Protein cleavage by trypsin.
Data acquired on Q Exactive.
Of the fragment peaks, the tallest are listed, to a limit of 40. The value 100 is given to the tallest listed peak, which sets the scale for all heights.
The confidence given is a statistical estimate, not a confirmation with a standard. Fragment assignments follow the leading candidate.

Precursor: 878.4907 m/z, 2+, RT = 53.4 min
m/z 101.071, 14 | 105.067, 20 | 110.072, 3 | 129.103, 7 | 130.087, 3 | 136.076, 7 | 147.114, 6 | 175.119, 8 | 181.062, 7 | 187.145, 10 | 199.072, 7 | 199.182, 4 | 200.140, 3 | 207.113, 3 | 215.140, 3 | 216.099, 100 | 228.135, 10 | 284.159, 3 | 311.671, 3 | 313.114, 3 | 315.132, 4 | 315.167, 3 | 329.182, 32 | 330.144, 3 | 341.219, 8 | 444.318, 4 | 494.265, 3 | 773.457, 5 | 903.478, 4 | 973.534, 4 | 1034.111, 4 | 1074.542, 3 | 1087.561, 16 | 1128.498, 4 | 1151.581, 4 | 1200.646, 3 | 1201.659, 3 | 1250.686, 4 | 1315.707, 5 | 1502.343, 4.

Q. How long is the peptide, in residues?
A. 16 residues.

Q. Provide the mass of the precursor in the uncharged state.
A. The expression (m/z − 1.00728) × 2 evaluates to 1754.967 Da.

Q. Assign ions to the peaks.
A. {"imm Q": 101.071, "y_1-H2O": 129.103, "y_1-NH3": 130.087, "y_1": 147.114, "b_2-NH3": 199.072, "int(LN-CO)": 200.140, "b_2": 216.099, "int(LN)": 228.135, "int(NAE)": 315.132, "b_3": 329.182, "int(ILN)": 341.219, "y_4": 444.318, "y_7": 773.457, "y_9": 973.534, "y_10": 1087.561, "y_11": 1200.646, "y_11 isotope": 1201.659}

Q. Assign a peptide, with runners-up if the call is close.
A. SQILNLNAENSQLAIK
Est. probability: 99%